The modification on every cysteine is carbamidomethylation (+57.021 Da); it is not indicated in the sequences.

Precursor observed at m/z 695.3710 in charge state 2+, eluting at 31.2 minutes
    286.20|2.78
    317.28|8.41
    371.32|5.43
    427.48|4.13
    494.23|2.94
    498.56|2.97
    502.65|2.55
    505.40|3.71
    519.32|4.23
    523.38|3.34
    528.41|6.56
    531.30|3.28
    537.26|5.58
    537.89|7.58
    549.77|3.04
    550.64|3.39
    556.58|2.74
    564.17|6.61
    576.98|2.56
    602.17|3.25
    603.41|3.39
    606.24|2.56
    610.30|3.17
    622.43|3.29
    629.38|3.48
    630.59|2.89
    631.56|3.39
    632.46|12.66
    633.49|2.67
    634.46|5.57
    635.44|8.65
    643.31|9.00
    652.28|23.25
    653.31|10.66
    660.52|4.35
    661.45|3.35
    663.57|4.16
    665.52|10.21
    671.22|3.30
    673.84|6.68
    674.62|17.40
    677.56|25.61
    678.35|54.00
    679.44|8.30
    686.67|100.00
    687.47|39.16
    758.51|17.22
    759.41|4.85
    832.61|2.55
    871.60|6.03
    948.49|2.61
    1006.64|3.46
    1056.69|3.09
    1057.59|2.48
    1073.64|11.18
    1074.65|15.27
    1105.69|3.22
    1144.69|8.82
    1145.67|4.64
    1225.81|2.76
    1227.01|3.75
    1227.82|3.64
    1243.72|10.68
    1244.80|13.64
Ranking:
  QRVSSAELSDAVK: almost certain, 99%
Mods: none; Chemical formula: C57H100N18O22; Precursor mass error: +1.1 ppm; Matched intensity: 40%; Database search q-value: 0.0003; Stretches of unproven order: S9-D10
Ion assignments:
* 317.28 = y3
* 519.32 = y5
* 632.46 = y6
* 832.61 = y8
* 1006.64 = y10
* 1105.69 = y11
* 631.56 = y12++
* 629.38 = b6
* 758.51 = b7
* 871.60 = b8
* 1073.64 = b10
* 1144.69 = b11
* 1243.72 = b12
* 1244.80 = y12-NH3
* 1056.69 = b10-NH3
* 1225.81 = b12-H2O
* 686.67 = p-H2O++
* 633.49 = y6 M+1
* 759.41 = b7 M+1
* 1057.59 = b10-NH3 M+1
* 1145.67 = b11 M+1

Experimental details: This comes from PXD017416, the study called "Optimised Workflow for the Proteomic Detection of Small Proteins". The specimen is from Bacillus subtilis subsp. subtilis str. 168. Conditions of this sample: strain: 168 trp+; material: cells; extract: Lys-C digest; method: LTQ Orbitrap Elite, CID. Precursor fragmentation: CID. Fragment masses are of low resolution, good to about 0.5 m/z.